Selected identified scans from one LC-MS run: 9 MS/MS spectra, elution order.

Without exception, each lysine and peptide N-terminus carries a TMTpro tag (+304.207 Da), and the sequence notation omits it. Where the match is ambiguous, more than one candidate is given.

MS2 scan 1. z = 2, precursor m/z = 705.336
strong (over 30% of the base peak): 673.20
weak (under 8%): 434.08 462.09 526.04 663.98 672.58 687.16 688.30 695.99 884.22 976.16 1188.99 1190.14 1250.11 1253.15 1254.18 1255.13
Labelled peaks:
526.04	y4
884.22	b5
Proposed sequence: EGTYEGM(+15.99)FR
Confidence in the match: high, 90%
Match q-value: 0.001

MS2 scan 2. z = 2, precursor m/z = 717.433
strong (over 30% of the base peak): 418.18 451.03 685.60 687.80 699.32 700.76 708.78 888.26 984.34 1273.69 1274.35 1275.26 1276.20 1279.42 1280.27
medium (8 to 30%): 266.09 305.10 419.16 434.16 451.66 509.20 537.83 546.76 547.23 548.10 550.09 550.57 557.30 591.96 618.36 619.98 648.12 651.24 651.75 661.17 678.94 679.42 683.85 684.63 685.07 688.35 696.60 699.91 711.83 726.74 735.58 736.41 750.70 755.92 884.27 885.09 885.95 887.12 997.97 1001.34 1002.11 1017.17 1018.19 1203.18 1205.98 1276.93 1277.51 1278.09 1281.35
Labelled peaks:
451.03	y1
550.09	y2
679.42	y3
418.18	b1
547.23	b2
884.27	b5
434.16	y1-NH3
419.16	b1 isotope
Proposed sequence: IEHAEVK
Confidence in the match: very high, 98%
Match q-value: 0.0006

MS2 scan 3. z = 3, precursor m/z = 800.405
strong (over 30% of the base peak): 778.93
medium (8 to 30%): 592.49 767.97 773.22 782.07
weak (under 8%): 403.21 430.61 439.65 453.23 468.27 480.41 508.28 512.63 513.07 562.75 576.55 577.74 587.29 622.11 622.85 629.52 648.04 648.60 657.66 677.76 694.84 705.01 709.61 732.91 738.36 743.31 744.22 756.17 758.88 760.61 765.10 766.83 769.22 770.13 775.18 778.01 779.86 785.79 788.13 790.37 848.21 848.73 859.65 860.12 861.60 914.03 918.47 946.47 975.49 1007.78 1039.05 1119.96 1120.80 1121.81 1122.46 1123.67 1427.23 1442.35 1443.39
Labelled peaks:
622.11	y3
587.29	y8(2+)
946.47	b14(2+)
Proposed sequence: EENEAM(+15.99)SDSLITHNGK
Confidence in the match: high, 90%
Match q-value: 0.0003; Species: Bacillus phage

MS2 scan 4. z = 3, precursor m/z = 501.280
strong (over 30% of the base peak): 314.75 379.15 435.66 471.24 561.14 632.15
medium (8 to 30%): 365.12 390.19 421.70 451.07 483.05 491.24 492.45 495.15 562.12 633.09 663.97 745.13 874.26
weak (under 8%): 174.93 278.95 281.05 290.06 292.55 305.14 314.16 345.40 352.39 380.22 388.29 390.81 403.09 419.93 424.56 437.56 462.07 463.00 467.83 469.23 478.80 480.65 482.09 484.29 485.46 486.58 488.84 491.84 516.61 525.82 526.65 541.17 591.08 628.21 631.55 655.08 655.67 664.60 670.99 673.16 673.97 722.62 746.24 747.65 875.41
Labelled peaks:
174.93	y1
290.06	y2
403.09	y3
561.14	y5
281.05	y5(2+)
632.15	y6
745.13	y7
874.26	y8
437.56	y8(2+)
491.24	b2
628.21	b3
314.75	b3(2+)
379.15	b4(2+)
435.66	b5(2+)
471.24	b6(2+)
663.97	b10(2+)
495.15	parent-H2O(3+)
562.12	y5 isotope
633.09	y6 isotope
746.24	y7 isotope
875.41	y8 isotope
Proposed sequence: SVHELAGTLDR
Confidence in the match: very high, 98%
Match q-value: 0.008

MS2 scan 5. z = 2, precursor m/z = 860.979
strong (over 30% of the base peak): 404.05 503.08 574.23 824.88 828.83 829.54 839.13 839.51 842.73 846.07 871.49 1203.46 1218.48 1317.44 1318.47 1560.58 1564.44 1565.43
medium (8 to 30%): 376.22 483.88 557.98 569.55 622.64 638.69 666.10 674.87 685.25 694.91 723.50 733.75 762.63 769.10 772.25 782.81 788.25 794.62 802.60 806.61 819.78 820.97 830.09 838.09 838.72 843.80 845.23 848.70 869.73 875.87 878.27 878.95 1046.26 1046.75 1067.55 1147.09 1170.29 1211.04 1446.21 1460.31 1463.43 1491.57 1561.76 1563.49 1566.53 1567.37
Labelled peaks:
1218.48	y12
1317.44	y13
503.08	b2
574.23	b3
845.23	b6
376.22	a1
404.05	y3 or b1
1046.26	y10 or b8
1318.47	y13 isotope
Proposed sequence: VVATGISNGVDQTR
Confidence in the match: very high, 98%
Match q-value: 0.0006; Species: Bacillus phage

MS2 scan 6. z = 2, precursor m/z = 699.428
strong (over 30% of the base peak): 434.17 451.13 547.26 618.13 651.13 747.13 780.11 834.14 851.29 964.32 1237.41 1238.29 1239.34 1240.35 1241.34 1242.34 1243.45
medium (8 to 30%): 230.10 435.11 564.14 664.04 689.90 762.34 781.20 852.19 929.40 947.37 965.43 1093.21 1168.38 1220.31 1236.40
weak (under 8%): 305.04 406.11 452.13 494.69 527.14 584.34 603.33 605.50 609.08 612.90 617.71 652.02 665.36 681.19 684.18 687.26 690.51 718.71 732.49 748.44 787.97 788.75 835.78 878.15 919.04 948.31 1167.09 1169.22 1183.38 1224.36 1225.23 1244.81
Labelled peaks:
451.13	y1
564.14	y2
651.13	y3
780.11	y4
851.29	y5
964.32	y6
434.17	b1
547.26	b2
618.13	b3
747.13	b4
834.14	b5
947.37	b6
762.34	y4-H2O
929.40	b6-H2O
406.11	a1
435.11	b1 isotope
452.13	y1 isotope
652.02	y3 isotope
781.20	y4 isotope
852.19	y5 isotope
948.31	b6 isotope
965.43	y6 isotope
Proposed sequence: ELAESLK
Confidence in the match: very high, 99%
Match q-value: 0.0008

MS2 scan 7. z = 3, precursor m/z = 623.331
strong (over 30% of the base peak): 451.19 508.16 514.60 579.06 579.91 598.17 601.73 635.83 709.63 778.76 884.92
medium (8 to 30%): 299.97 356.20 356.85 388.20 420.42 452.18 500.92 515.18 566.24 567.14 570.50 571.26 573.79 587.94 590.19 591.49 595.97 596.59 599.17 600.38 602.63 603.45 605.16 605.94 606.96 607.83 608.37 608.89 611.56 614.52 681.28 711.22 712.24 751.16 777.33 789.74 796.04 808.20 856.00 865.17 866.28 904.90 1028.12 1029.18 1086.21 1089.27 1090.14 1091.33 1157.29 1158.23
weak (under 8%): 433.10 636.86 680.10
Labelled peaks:
451.19	y1
598.17	y2
711.22	y3
356.20	y3(2+)
680.10	b3
751.16	b4
808.20	b5
865.17	b6
514.60	b7(2+)
1157.29	b8
579.06	b8(2+)
635.83	b9(2+)
709.63	b10(2+)
452.18	y1 isotope
599.17	y2 isotope
712.24	y3 isotope
866.28	b6 isotope
Proposed sequence: IM(+15.99)DAGGYEIM(+15.99)K
Confidence in the match: very high, 99%
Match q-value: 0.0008

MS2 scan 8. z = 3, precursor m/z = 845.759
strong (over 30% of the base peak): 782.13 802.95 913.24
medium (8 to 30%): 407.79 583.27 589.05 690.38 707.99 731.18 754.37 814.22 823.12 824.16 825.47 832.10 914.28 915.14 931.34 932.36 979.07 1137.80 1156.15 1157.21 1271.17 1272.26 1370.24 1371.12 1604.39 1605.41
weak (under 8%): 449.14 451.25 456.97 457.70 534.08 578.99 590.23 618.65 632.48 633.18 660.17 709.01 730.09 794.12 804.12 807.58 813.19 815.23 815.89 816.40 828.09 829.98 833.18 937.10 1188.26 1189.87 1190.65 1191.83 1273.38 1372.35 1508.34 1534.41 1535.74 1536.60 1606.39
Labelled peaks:
578.99	y5
707.99	y6
823.12	y7
1156.15	y10
1271.17	y11
1370.24	y12
754.37	y13(2+)
1604.39	y14
802.95	y14(2+)
589.05	b3
660.17	b4
731.18	b5
832.10	b6
931.34	b7
583.27	b9(2+)
632.48	b10(2+)
690.38	b11(2+)
979.07	b16(2+)
1137.80	b19(2+)
456.97	b2-H2O
814.22	b6-H2O
913.24	b7-H2O
590.23	b3 isotope
709.01	y6 isotope
833.18	b6 isotope
932.36	b7 isotope
1157.21	y10 isotope
1272.26	y11 isotope
Proposed sequence: AVNAATVPHVDGYIDESTESR
Confidence in the match: very high, 99%
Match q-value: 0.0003

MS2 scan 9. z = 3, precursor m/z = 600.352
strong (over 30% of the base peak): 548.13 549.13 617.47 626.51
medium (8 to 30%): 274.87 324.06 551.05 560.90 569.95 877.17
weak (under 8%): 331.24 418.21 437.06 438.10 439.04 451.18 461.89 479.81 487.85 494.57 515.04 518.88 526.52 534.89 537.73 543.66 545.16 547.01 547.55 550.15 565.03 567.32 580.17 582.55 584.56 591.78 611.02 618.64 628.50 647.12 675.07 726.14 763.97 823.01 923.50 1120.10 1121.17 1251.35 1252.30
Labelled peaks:
451.18	y1
548.13	y2
274.87	y2(2+)
877.17	y5
439.04	y5(2+)
547.01	b2
461.89	b5(2+)
526.52	b6(2+)
569.95	b7(2+)
560.90	b7-H2O(2+)
617.47	b8-H2O(2+)
626.51	b8(2+) or y8(2+)
549.13	y2 isotope
Proposed sequence: EIEFVESLPK
Confidence in the match: very high, 98%
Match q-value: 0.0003

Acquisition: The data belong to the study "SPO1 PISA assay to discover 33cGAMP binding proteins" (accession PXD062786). Organism(s): Bacillus phage SPO1. The study asks which proteins in Bacillus phage SPO1-infected cell lysate bind the bacterial immune signal 3′3′-cGAMP, as part of discovering the anti-CBASS protein Acb4. Lysates were incubated with buffer, 3′3′-cGAMP or 3′3′-cGG, heated across a temperature gradient, and the soluble proteins were compared by TMT-multiplexed proteome integral solubility alteration (PISA) proteomics. Experimental condition: material: phage-infected cell lysate; extract: soluble protein after heat treatment (PISA); multiplexed conditions: buffer control, 3′3′-cGAMP 200 µM, 3′3′-cGG 200 µM; heat gradient 48–58 °C. Digestion was done with trypsin. Precursors were fragmented using CID; instrument: Orbitrap Eclipse. Fragment m/z values are accurate only to about 0.5.